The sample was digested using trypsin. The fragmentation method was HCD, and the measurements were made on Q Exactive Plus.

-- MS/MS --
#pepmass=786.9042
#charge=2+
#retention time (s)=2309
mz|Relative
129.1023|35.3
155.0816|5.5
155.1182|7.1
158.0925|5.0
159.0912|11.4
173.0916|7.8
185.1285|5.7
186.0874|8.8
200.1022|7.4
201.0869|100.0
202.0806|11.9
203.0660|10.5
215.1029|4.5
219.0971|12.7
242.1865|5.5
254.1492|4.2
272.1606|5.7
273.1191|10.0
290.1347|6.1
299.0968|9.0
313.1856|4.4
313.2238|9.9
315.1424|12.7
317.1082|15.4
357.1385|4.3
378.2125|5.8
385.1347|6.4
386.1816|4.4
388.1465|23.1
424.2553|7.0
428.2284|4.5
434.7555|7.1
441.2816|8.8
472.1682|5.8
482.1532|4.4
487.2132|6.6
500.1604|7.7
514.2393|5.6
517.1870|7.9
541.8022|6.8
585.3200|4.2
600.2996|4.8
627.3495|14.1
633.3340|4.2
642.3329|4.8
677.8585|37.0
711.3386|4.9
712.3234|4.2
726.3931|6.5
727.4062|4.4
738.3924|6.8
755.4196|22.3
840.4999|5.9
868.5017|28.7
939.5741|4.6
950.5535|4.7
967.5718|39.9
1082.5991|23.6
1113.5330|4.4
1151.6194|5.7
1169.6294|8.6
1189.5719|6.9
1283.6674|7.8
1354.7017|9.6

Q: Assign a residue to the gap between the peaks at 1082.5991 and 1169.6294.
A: The spacing of 87.0303 matches serine (S), whose residue mass is 87.0320.

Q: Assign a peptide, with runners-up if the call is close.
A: KIAQWQLVDSNAEA
Reliability: 99%

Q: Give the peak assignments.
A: 201.09 y2-H2O | 967.57 b8 | 677.86 b12^2 | 868.50 b7 | 1082.60 b9 | 388.15 DSNA internal | 755.42 b6 | 317.11 DSN internal | 219.10 y2 | 315.14 QW internal | 202.08 SN internal | 159.09 immonium W | 203.07 DS internal | 273.12 SNA internal | 313.22 b3 | 1354.70 b12 | 299.10 DSN-H2O internal | 441.28 b4 | 186.09 NA internal | 1169.63 b10 | 1283.67 b11 | 200.10 AQ internal | 434.76 b7^2 | 424.26 b4-NH3 | 738.39 b6-NH3 | 541.80 b9^2 | 290.13 y3 | 1151.62 b10-H2O | 185.13 IA internal | 514.24 AQWQ internal | 242.19 b2 | 158.09 NA-CO internal | 950.55 b8-NH3 | 939.57 a8 | 215.10 VD internal | 428.23 WQL internal | 386.18 AQW internal | 313.19 IAQ internal | 633.33 b11-H2O^2 | 585.32 b10^2

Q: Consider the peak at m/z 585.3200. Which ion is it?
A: Identity of m/z 585.3200: b10^2 - the first 10 residues (KIAQWQLVDS), charge 2+.

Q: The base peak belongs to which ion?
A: m/z 201.0869, ion y2-H2O, the last 2 residues (EA), charge 1+ after loss of water.

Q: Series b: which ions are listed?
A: b2, b3, b4, b6, b7, b8, b9, b10, b11 and b12.